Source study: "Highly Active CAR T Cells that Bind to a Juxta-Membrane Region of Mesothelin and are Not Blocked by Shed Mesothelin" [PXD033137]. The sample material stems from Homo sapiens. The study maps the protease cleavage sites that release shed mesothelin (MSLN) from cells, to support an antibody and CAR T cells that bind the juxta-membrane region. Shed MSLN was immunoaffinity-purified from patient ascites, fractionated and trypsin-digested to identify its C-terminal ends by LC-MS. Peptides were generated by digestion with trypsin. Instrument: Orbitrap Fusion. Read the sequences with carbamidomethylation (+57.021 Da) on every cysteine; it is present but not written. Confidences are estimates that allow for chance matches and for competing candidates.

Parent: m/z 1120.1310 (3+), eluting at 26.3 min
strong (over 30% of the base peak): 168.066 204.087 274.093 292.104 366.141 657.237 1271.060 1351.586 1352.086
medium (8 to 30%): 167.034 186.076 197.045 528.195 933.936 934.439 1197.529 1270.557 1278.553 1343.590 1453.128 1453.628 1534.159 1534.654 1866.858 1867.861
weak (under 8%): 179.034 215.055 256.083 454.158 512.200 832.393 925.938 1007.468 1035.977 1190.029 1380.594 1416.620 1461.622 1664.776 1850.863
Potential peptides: unidentified
Observed mass: 3357.371 Da